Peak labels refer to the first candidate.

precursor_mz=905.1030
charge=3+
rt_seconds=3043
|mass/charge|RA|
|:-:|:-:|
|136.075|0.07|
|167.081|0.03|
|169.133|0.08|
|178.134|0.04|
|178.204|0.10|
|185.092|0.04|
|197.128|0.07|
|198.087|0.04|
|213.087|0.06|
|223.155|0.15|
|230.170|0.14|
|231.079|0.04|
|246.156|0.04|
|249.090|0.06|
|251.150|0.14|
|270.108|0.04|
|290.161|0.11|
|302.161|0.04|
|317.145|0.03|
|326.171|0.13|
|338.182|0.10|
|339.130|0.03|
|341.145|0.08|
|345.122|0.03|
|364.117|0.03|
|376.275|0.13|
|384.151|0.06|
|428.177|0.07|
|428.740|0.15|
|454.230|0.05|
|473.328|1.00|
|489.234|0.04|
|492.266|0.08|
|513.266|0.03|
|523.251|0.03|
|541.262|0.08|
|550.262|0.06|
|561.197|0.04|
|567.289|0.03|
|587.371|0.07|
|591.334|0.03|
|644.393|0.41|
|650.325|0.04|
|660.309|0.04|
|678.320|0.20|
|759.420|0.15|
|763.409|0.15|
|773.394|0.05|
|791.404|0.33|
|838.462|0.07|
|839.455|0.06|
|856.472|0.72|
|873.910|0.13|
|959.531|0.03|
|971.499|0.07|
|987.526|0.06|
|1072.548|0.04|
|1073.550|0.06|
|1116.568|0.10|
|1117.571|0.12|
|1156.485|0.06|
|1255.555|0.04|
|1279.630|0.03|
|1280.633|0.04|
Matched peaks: y1 +K(tmt) = 376.275, y2 +P = 473.328, y3 +N = 587.371, y4 +G = 644.393, y5 +D = 759.420, y6 +P = 856.472, y6++ = 428.740, y7 +D = 971.499, y8 +T = 1072.548, b2 +HI = 251.150, b3 +S = 338.182, b5 +PD = 550.262, b6 +Q = 678.320, b7 +L = 791.404, b9 +PV = 987.526, b10 +E = 1116.568, b11 +Y = 1279.630, y6-H2O = 838.462, b6-H2O = 660.309, b7-H2O = 773.394, a2 = 223.155, a6 = 650.325, a7 = 763.409, a9 = 959.531, SP-H2O internal = 167.081, PV-CO internal = 169.133, SP internal = 185.092, PV internal = 197.128, PD internal = 213.087, TM(ox)-H2O internal = 231.079, TM(ox) internal = 249.090, PDG internal = 270.108, PVE internal = 326.171, PDQ internal = 341.145, M(ox)TD internal = 364.117, PDGN internal = 384.151, SPDQ internal = 428.177, PDQL internal = 454.230, PVEY internal = 489.234, imm Y = 136.075, whole tag = 230.170, b10 13C = 1117.571, b11 13C = 1280.633
Possible peptides:
  HISPDQLPVEYGGTM(ox)TDPDGNPK(tmt) [firm]
PTMs: oxidation on M15 and a TMT 6/10/11-plex tag on K23
Chemical formula: C114[13C]4H182N29[15N]O41S
Precursor mass error: -1.2 ppm
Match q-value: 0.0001
Taxon: Mus musculus
Neutral mass: 2712.287 Da
Order not fixed by the main ion series: H1-I2, P4-D5, P8-V9, G12-M15

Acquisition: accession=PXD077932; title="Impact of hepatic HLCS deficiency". Origin (species): Mus musculus. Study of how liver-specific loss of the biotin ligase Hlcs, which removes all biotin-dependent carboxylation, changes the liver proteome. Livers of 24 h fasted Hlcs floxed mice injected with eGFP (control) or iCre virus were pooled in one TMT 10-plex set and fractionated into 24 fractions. Recorded for this sample: run type: fraction series; material: liver; genotype: Hlcs floxed; time: 24 h fasted; tmt mix: eGFP-injected control and iCre-injected Hlcs liver knockout; fraction: 10. Proteins were subjected to digestion with trypsin. Spectra from Orbitrap Fusion Lumos, fragmentation method HCD.